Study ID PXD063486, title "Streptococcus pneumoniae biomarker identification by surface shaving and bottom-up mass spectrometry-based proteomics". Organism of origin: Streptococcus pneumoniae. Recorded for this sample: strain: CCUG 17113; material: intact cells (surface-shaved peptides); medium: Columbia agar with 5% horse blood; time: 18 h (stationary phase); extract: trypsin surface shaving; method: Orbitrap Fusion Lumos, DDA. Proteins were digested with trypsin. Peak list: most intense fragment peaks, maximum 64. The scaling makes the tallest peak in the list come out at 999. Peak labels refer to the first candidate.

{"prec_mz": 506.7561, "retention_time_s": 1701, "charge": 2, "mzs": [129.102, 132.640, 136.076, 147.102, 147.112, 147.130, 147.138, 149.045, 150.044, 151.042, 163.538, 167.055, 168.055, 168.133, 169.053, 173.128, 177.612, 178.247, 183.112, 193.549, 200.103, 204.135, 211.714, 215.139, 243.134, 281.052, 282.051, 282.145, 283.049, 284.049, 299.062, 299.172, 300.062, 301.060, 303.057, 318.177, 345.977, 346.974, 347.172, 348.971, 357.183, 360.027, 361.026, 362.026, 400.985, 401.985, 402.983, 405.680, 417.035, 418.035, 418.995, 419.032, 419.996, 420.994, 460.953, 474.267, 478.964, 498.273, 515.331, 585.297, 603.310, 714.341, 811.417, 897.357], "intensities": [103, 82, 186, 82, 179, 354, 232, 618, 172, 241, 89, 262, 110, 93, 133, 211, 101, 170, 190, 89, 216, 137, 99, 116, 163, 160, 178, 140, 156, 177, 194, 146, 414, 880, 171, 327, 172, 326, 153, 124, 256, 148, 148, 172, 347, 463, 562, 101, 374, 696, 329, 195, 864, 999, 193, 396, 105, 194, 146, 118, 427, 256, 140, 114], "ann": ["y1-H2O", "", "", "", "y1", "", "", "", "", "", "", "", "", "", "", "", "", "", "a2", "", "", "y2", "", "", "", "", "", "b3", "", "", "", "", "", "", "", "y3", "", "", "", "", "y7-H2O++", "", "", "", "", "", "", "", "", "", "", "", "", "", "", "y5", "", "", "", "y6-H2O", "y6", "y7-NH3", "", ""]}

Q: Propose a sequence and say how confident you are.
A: (pyro)-QVAQEGVNGK, confident

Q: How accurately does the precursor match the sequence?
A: We calculate m/z 506.7565, so the error is -0.9 ppm.

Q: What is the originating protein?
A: Zinc metalloprotease ZmpB (zmpB, Q8DQN5), residues 467 to 476.